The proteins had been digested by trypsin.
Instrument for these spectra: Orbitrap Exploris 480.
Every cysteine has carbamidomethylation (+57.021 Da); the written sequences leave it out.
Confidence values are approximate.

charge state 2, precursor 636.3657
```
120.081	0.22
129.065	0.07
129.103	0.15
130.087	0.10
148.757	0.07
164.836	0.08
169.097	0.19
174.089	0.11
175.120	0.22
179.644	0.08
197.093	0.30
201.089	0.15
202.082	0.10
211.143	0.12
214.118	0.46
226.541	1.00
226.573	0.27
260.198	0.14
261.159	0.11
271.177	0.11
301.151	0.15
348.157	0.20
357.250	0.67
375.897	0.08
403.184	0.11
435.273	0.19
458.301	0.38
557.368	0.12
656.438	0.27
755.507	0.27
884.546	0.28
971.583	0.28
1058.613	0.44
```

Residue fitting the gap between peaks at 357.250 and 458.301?
The interval measures 101.051 and matches threonine (T), residue mass 101.048.

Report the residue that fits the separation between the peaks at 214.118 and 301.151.
For a gap of 87.033, the match is serine (S), with residue mass 87.032.

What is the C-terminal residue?
K, lysine.

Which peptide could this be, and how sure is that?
{"VNSSEVVVTPLK": "firm, 99%"}

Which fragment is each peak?
m/z 129.103: y1-H2O
m/z 130.087: y1-NH3
m/z 174.089: int NS-CO
m/z 197.093: b2-NH3
m/z 202.082: int NS
m/z 211.143: int PL
m/z 214.118: b2
m/z 260.198: y2
m/z 301.151: b3
m/z 357.250: y3
m/z 403.184: int SSEV
m/z 458.301: y4
m/z 557.368: y5
m/z 656.438: y6
m/z 755.507: y7
m/z 884.546: y8
m/z 971.583: y9
m/z 1058.613: y10

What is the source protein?
Glucose-6-phosphate 1-epimerase (FOMPIDRAFT_1157441, S8EGT8, Fomitopsis schrenkii), residues 168 to 179.

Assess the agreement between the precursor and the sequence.
The mass error is +2.8 ppm, as the calculated m/z is 636.3639.

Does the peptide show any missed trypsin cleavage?
No missed sites.

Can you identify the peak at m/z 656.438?
At m/z 656.438 the ion is y6, which denotes the last 6 residues (VVTPLK), charge 1+.